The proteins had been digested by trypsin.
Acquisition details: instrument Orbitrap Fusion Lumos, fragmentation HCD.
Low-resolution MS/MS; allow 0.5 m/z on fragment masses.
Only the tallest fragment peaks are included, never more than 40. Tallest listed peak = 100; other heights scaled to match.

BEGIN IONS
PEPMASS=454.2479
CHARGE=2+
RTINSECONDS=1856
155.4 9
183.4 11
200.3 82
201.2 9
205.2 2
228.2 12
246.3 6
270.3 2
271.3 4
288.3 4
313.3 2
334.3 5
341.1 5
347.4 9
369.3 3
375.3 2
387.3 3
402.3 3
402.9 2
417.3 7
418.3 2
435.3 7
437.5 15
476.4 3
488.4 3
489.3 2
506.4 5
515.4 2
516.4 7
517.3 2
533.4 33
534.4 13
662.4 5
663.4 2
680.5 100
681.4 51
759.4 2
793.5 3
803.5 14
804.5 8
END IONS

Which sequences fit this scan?
NIFGETVK
Estimated probability: 99%

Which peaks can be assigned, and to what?
200.3 a_2 | 228.2 b_2 | 246.3 y_2 | 347.4 y_3 or a_3 | 375.3 b_3 | 476.4 y_4 | 515.4 y_5-H2O | 516.4 y_5-NH3 | 517.3 y_5-NH3 M+1 | 533.4 y_5 | 534.4 y_5 M+1 | 662.4 b_6 | 680.5 y_6 | 681.4 y_6 M+1 | 793.5 y_7